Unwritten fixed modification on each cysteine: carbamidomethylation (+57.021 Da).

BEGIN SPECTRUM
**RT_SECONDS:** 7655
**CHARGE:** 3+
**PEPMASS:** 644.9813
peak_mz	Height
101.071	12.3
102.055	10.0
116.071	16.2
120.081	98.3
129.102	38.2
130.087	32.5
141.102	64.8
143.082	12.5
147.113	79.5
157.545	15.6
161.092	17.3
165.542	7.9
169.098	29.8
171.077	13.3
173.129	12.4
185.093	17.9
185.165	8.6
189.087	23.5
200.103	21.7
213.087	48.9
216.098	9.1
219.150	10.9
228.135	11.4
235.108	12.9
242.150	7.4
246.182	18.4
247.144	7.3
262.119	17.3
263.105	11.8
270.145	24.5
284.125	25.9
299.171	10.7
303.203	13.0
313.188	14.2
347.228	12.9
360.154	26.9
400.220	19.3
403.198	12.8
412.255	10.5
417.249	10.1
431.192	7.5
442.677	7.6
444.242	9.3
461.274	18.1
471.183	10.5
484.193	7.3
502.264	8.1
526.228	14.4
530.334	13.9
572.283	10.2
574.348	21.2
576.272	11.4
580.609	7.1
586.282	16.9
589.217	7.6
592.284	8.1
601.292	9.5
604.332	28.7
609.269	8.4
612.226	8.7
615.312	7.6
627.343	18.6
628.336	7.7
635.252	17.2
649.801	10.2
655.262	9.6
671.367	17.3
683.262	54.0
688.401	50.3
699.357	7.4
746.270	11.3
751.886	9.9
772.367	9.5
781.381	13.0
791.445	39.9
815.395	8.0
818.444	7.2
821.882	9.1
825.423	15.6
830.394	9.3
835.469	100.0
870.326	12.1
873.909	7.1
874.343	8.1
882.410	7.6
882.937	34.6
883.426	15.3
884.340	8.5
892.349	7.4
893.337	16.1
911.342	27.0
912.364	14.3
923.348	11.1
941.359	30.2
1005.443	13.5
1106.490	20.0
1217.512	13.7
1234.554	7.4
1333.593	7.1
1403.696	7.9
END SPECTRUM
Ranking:
1. APDFVESNTIFNLNTVK with an aluminium ion in place of three protons (+23.958 Da) (unlocalised) [fairly high]
Species: Saccharomyces cerevisiae; Neutral mass: 1931.922 Da
Peaks accounted for: {"120.081": "F immonium", "129.102": "y1-H2O", "130.087": "y1-NH3", "141.102": "a2", "147.113": "y1", "169.098": "b2", "185.093": "PD-CO internal", "213.087": "PD internal", "216.098": "NT internal", "219.150": "FV-CO internal", "228.135": "NL internal", "235.108": "DF-CO internal", "246.182": "y2", "247.144": "FV internal", "262.119": "FN internal", "263.105": "DF internal", "284.125": "b3", "347.228": "y3", "360.154": "PDF internal", "403.198": "a4", "431.192": "b4", "444.242": "y4-NH3", "461.274": "y4", "612.226": "PDFVE[+23.9581] internal", "671.367": "y6-NH3", "683.262": "b6", "688.401": "y6", "818.444": "y7-NH3", "835.469": "y7", "884.340": "b8"}

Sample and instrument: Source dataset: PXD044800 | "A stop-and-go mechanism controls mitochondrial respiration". The material is from Saccharomyces cerevisiae. Sample details: material: mitochondria. Proteolysis was carried out with trypsin. For these measurements the instrument was Orbitrap Exploris 480.